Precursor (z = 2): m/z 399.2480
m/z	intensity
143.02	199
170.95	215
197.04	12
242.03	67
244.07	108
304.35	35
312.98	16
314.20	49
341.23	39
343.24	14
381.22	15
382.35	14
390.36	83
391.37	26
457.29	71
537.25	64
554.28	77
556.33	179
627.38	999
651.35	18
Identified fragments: 244.07 = y2 +PK, 343.24 = y3 +V, 457.29 = y4 +N, 556.33 = y5 +V, 627.38 = y6 +A, 314.20 = y6^2, 170.95 = b2 +GI, 242.03 = b3 +A, 341.23 = b4 +V, 554.28 = b6 +NV, 651.35 = b7 +P, 537.25 = b6-NH3, 143.02 = a2, 390.36 = precursor-H2O^2
Best candidate: GIAVNVPK (prob. 99%)
Chemical formula: C36H64N10O10
Error: +1.0 ppm
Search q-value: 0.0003
From protein: Pyruvate:ferredoxin oxidoreductase (nifJ, A0A1F2PLS7)
Residues the ladder does not order: G1-I2

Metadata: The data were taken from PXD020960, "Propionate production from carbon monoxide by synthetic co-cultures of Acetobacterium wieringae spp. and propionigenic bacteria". The study's record names Acetobacterium wieringae and Anaerotignum neopropionicum DSM 3847. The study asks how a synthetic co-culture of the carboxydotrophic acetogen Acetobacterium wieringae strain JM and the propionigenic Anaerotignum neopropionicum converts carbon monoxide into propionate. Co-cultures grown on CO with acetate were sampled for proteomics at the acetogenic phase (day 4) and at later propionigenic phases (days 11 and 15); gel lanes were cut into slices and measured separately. Digested with trypsin. Mass spectrometer LTQ Orbitrap, fragmentation CID. Fragment tolerance: 0.5 m/z.